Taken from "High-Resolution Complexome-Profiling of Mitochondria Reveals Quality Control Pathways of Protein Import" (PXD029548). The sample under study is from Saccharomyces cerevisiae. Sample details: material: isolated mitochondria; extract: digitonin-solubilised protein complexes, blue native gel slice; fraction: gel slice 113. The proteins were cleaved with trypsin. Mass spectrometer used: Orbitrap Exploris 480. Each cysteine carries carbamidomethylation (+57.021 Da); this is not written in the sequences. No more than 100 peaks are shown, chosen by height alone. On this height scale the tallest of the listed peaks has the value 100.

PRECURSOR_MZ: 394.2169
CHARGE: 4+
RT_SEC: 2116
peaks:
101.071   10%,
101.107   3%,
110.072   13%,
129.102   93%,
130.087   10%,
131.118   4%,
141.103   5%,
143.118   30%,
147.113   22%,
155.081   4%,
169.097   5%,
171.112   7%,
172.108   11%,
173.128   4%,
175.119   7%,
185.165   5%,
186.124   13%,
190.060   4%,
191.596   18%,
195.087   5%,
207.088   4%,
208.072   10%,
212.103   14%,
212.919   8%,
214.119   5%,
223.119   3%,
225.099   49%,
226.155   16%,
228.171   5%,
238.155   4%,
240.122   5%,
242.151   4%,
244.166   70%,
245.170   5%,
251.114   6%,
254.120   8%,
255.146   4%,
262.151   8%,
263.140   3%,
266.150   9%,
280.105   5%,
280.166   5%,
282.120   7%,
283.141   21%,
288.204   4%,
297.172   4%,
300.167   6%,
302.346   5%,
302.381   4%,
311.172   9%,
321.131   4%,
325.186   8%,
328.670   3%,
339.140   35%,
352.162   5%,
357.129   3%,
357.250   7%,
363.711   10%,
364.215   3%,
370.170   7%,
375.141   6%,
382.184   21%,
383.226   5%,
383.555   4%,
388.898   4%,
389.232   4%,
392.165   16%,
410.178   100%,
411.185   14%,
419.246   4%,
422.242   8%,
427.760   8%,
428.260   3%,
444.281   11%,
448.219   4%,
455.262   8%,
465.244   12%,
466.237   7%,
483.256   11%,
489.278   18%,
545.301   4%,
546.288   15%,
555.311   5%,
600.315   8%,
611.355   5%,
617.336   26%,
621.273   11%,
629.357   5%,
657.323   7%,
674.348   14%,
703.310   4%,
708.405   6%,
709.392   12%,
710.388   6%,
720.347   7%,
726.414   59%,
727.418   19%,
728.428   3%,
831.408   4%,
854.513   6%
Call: SHGGAPNVKPGQSLPK
Conf.: 99%
Chemical formula: C68H112N22O21; Calculated monoisotopic mass: 1572.8372 Da; Species: Saccharomyces cerevisiae; Residues whose order the peaks leave open: S1-H2, G11-Q12
Peak annotations: 410.178 is b5, 129.102 is y1-H2O, 244.166 is y2, 726.414 is y7, 225.099 is b2, 339.140 is b4, 147.113 is y1, 382.184 is a5, 283.141 is internal APN, 727.418 is y7 isotope, 392.165 is b5-H2O, 226.155 is y2-H2O, 212.103 is internal PN, 411.185 is b5 isotope, 186.124 is internal NV-CO, 110.072 is imm. H, 709.392 is y7-NH3, 483.256 is internal PGQSL, 444.281 is y4, 621.273 is b7, 101.071 is imm. Q, 363.711 is y7(2+), 130.087 is y1-NH3, 311.172 is internal PNV, 254.120 is b6(2+), 427.760 is y8(2+), 657.323 is b14-NH3(2+), 282.120 is b3, 720.347 is b8, 370.170 is internal PGQS, 357.250 is y3, 854.513 is y8, 708.405 is y7-H2O, 141.103 is internal AP-CO, 228.171 is internal VK, 611.355 is y6-H2O, 245.170 is y2 isotope, 169.097 is internal AP, 555.311 is y5-NH3, 629.357 is y6, 352.162 is b8-NH3(2+), 214.119 is internal NV, 195.087 is internal HG, 321.131 is b4-H2O, 703.310 is b8-NH3, 419.246 is y8-NH3(2+), 388.898 is y11(3+), 389.232 is y11(3+) isotope, 831.408 is b9-NH3, 155.081 is internal PG, 207.088 is b2-H2O, 101.107 is imm. K, 364.215 is y7(2+) isotope, 428.260 is y8(2+) isotope, 728.428 is y7 2nd isotope